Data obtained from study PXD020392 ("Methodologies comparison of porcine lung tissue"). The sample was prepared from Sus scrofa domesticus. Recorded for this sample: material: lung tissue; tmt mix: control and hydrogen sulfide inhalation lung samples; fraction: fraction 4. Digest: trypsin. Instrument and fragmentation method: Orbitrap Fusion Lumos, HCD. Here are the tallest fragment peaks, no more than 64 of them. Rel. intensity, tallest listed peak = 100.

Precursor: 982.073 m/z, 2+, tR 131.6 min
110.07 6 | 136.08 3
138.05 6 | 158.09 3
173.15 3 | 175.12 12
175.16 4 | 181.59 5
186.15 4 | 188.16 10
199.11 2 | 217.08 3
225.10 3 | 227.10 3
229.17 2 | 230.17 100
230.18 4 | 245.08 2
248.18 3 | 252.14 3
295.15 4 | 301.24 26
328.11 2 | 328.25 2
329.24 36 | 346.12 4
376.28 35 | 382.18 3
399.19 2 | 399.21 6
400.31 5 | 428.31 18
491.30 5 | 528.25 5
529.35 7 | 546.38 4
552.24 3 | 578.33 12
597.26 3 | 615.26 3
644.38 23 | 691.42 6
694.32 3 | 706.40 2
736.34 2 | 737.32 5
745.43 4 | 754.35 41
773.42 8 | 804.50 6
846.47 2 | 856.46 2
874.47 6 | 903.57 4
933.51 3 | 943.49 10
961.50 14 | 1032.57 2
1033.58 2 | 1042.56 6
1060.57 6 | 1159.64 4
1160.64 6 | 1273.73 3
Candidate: [+229.1629]-VVTDETSVVLISDK[+229.1629]
Estimated confidence: 0.99
Theoretical neutral mass: 1962.1291 Da
Intensity explained: 69%
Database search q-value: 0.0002
Measured neutral mass: 1962.131 Da
Residues the ladder does not order: none
Fragment assignments: 376.28 (y1+), 491.30 (y2+), 578.33 (y3+), 691.42 (y4+), 804.50 (y5+), 903.57 (y6+), 329.24 (b1+), 428.31 (b2+), 529.35 (b3+), 644.38 (b4+), 773.42 (b5+), 874.47 (b6+), 961.50 (b7+), 1060.57 (b8+), 1159.64 (b9+), 856.46 (b6-H2O+), 943.49 (b7-H2O+), 1042.56 (b8-H2O+), 301.24 (a1+), 400.31 (a2+), 745.43 (a5+), 846.47 (a6+), 933.51 (a7+), 1032.57 (a8+), 217.08 (int. TD), 245.08 (int. DE), 328.11 (int. TDE-H2O), 346.12 (int. TDE), 230.17 (tag ion), 1033.58 (a8+ iso1), 1160.64 (b9+ iso1)